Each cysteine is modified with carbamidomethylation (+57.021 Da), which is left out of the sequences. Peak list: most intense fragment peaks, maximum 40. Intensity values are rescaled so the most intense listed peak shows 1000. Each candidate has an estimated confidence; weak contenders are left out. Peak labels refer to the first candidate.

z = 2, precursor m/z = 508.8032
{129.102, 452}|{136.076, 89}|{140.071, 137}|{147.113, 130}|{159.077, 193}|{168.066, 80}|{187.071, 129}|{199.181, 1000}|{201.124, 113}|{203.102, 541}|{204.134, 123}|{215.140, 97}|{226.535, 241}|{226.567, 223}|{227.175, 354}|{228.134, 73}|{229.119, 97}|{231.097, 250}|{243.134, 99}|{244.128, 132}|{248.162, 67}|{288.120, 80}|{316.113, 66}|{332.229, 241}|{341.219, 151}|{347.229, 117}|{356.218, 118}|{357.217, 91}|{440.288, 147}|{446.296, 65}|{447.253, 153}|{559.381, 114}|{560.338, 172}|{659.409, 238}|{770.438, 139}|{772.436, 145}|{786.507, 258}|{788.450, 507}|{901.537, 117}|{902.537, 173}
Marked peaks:
  203.10 a2
  129.10 y1-H2O
  786.51 y8
  231.10 b2
  341.22 int(GAVL)
  147.11 y1
  347.23 y3
  559.38 y5
  288.12 b3
  228.13 int(GAV)
  248.16 y2
  446.30 y4
Suggested sequence: TEGAVLVVTK
Confidence in the match: 99%
PTMs: none
Formula: C45H81N11O15
Monoisotopic mass: 1015.5914 Da
Intensity explained: 30%
Backbone bonds with an ion: 7 of 9
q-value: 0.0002
Protein match: TATA-binding protein interacting (TIP20) domain-containing protein (FOMPIDRAFT_1061571, S8FI96)
Protein positions: 632-641
Residues the ladder does not order: T1-E2, A4-V5

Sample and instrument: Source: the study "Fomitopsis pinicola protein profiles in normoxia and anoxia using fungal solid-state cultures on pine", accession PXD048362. Species sampled: Fomitopsis pinicola. The sample was digested using trypsin. Instrument of acquisition: Orbitrap Exploris 480.